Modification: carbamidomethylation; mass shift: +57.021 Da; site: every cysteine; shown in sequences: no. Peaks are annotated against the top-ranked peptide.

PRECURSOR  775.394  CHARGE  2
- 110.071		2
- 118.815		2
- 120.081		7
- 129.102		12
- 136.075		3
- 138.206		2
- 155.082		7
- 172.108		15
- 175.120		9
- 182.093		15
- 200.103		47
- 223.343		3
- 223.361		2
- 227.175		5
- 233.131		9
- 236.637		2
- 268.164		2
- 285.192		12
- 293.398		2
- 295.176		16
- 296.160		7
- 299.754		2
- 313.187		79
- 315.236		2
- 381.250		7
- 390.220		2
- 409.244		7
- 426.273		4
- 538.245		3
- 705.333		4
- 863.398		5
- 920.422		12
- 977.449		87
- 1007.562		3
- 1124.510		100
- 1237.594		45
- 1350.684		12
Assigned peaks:
* 120.081 = imm F
* 172.108 = a2
* 175.120 = y1
* 182.093 = b2-H2O
* 200.103 = b2
* 227.175 = int II
* 285.192 = a3
* 295.176 = b3-H2O
* 296.160 = b3-NH3
* 313.187 = b3
* 409.244 = b4-NH3
* 426.273 = b4
* 705.333 = y7
* 863.398 = y9
* 920.422 = y10
* 977.449 = y11
* 1124.510 = y12
* 1237.594 = y13
* 1350.684 = y14
Sequence: QAIIFGGGTAGEMAAR
Assignment confidence: 99%
Calculated mass: 1548.7719 Da; Matched intensity: 88%; Bonds covered: 8 of 15; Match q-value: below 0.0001; Protein's organism: Nitrososphaera viennensis; Stretches of unproven order: Q1-A2, G8-T9, A10-A15

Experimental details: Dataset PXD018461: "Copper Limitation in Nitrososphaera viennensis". The specimen is from Nitrososphaera viennensis EN76. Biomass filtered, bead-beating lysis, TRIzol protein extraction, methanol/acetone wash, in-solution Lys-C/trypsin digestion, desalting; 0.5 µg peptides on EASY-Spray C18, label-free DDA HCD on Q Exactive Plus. Recorded for this sample: strain: EN76; material: cells; treatment: copper limitation (TETA chelator); time: 13 days; extract: TRIzol protein extract. Digestion enzyme: trypsin. Mass spectrometer used: Q Exactive Plus. These are deconvoluted peaks, so an ion of higher charge, the precursor included, can appear at its 1+ m/z.